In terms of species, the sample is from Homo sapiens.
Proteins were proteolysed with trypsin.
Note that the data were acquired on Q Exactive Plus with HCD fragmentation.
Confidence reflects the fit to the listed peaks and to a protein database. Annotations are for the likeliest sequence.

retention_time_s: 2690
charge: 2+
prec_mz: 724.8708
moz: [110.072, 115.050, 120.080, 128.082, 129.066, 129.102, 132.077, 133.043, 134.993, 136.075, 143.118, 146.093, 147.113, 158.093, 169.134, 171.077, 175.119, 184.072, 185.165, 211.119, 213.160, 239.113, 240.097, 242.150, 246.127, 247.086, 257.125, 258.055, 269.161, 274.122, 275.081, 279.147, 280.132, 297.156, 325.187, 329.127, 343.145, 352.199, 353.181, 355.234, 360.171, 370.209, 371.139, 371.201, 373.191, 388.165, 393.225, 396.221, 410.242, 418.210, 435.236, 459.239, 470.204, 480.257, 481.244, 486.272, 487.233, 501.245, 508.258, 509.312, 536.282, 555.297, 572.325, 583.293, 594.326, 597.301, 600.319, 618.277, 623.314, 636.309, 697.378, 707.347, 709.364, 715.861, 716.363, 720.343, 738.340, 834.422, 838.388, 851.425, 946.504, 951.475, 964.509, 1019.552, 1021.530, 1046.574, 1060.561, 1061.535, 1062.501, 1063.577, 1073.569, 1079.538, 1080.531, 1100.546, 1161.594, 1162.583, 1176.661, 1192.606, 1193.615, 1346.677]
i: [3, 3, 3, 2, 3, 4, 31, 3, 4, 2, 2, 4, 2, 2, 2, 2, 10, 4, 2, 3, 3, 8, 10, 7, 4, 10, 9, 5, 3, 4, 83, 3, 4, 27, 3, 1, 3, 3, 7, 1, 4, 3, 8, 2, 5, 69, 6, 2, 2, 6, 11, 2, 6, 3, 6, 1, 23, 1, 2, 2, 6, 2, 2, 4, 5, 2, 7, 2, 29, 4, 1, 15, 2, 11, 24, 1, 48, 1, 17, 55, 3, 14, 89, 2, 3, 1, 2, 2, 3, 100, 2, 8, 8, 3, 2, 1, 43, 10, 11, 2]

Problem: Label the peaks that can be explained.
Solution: 120.08 immonium F, 158.09 y1-NH3, 175.12 y1, 239.11 b2-H2O, 240.10 b2-NH3, 257.13 b2, 352.20 b3-H2O, 353.18 b3-NH3, 370.21 b3, 393.23 y3, 480.26 b4-H2O, 481.24 b4-NH3, 508.26 y4, 594.33 b5-NH3, 636.31 y5, 707.35 y6, 715.86 prec-H2O++, 716.36 prec-NH3++, 838.39 y7, 951.48 y8, 1062.50 y9-NH3, 1079.54 y9, 1192.61 y10, 1193.62 y10 iso1

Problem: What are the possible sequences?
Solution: QQLQLMAQDAFR 0.99

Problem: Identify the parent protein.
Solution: Death domain-associated protein 6 (DAXX, Q9UER7), residues 307 to 318.